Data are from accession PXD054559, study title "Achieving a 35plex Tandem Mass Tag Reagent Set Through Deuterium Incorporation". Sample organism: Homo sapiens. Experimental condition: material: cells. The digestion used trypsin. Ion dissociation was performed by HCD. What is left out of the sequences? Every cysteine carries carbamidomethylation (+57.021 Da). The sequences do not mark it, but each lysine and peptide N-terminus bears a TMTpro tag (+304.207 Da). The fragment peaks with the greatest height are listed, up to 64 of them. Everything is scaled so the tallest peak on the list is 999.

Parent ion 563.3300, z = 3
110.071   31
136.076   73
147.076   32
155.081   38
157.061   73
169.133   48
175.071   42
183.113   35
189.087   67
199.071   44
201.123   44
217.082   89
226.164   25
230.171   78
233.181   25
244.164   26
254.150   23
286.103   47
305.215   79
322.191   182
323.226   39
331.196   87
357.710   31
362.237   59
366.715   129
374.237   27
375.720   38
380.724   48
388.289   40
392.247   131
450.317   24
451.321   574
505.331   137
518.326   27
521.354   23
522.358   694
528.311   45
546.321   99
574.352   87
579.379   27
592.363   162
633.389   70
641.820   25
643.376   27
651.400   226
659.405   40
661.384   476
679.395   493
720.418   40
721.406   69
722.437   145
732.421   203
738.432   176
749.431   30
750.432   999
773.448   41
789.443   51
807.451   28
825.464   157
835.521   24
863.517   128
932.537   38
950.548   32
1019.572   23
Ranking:
  SLSSALSSEAK (almost certain)
PTMs: only the fixed ones
Precursor mass error: +1.9 ppm
Share of listed intensity explained: 79%
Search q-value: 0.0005
Peptide ends: one end was not made by the enzyme
Order not fixed by the main ion series: none
Annotated peaks: 147.08 [SS-CO internal]; 157.06 [SS-H2O internal]; 175.07 [SS internal]; 183.11 [LS-H2O internal]; 189.09 [SE-CO internal]; 199.07 [SE-H2O internal]; 201.12 [LS internal]; 217.08 [SE internal]; 226.16 [y1^2]; 305.22 [cleaved tag]; 392.25 [b1]; 451.32 [y1]; 505.33 [b2]; 522.36 [y2]; 574.35 [b3-H2O]; 592.36 [b3]; 633.39 [y3-H2O]; 651.40 [y3]; 661.38 [b4-H2O]; 679.40 [b4]; 720.42 [y4-H2O]; 721.41 [y4-NH3]; 722.44 [a5]; 732.42 [b5-H2O]; 738.43 [y4]; 750.43 [b5]; 807.45 [y5-H2O]; 825.46 [y5]; 835.52 [a6]; 863.52 [b6]; 932.54 [b7-H2O]; 950.55 [b7]; 1019.57 [b8-H2O]